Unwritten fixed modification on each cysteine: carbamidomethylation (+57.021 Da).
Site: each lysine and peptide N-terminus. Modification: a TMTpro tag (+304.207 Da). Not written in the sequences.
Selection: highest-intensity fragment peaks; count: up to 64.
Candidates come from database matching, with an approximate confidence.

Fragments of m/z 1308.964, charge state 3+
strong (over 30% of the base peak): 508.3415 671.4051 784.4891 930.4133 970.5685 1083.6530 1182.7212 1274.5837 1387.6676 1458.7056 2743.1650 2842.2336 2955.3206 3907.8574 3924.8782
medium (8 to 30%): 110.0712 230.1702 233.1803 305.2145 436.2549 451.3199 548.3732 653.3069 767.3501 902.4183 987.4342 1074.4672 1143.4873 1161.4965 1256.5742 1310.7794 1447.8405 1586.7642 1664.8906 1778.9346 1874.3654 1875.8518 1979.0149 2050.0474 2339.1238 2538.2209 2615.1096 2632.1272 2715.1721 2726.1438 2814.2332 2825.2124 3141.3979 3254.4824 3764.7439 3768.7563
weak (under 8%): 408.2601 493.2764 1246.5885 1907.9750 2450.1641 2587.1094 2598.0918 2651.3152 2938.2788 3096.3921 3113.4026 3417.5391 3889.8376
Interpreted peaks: [(451.3199, "y1+"), (508.3415, "y2+"), (671.4051, "y3+"), (784.4891, "y4+"), (970.5685, "y5+"), (1083.6530, "y6+"), (1182.7212, "y7+"), (1310.7794, "y8+"), (1447.8405, "y9+"), (1664.8906, "y11+"), (1778.9346, "y12+"), (1907.9750, "y13+"), (1979.0149, "y14+"), (2050.0474, "y15+"), (2339.1238, "y17+"), (2538.2209, "y19+"), (2651.3152, "y20+"), (436.2549, "b1+"), (493.2764, "b2+"), (653.3069, "b3+"), (767.3501, "b4+"), (930.4133, "b5+"), (987.4342, "b6+"), (1074.4672, "b7+"), (1161.4965, "b8+"), (1274.5837, "b9+"), (1387.6676, "b10+"), (1458.7056, "b11+"), (1586.7642, "b12+"), (1875.8518, "b14+"), (2615.1096, "b21+"), (2743.1650, "b22+"), (2842.2336, "b23+"), (2955.3206, "b24+"), (3141.3979, "b25+"), (3254.4824, "b26+"), (3417.5391, "b27+"), (2450.1641, "y18-NH3+"), (1143.4873, "b8-H2O+"), (1256.5742, "b9-H2O+"), (2598.0918, "b21-NH3+"), (2726.1438, "b22-NH3+"), (2825.2124, "b23-NH3+"), (2938.2788, "b24-NH3+"), (408.2601, "a1+"), (902.4183, "a5+"), (1246.5885, "a9+"), (2587.1094, "a21+"), (2715.1721, "a22+"), (2814.2332, "a23+"), (3113.4026, "a25+"), (3924.8782, "precursor+"), (110.0712, "Imm-H"), (305.2145, "cleaved tag")]
Putative peptide: MGCNYGSSLLAQCEAAENGCHQVLWLYGK, almost certain, 99%
Chemical formula: C157[13C]14H264N42[15N]4O51S4
Intensity explained: 89%

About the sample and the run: The specimen is from Rattus norvegicus. Sample details: material: hippocampus; time: young adult (8 weeks old at start); tmt mix: ethanol gavage and water gavage rats; fraction: 9. The sample was digested using trypsin. Spectra were acquired on Q Exactive HF.